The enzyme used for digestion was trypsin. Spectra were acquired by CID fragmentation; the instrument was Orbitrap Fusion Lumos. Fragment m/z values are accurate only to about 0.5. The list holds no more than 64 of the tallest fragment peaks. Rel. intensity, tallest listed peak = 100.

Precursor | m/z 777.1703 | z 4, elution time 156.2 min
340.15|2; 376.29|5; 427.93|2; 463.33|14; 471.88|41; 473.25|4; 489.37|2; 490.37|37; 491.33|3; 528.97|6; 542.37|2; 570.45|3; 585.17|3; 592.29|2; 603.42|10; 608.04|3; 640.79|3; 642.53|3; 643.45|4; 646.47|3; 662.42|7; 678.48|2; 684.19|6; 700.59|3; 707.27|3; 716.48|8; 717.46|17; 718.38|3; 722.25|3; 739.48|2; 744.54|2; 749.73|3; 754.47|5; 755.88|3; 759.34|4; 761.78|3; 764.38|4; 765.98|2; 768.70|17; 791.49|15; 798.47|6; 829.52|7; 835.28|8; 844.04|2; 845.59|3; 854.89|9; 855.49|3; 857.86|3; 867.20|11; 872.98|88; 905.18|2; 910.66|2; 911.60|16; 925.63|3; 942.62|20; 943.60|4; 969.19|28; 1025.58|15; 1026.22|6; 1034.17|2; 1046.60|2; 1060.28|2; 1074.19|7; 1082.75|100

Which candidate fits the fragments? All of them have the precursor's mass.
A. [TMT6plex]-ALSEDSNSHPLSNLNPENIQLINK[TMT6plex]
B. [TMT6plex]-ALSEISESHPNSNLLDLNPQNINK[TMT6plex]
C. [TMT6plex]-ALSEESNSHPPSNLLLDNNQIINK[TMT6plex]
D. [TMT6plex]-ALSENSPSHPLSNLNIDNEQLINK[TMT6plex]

(B)

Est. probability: 99%
Peak labels: {"1082.75": "b18++", "471.88": "y6++", "490.37": "y2+", "969.19": "b16++", "942.62": "y6+", "717.46": "y4+", "911.60": "b15++", "1025.58": "b17++", "603.42": "y3+", "854.89": "b14++", "798.47": "b13++", "376.29": "y1+", "943.60": "y6+ 13C", "491.33": "y2+ 13C", "718.38": "y4+ 13C", "845.59": "y5+", "1046.60": "b8+"}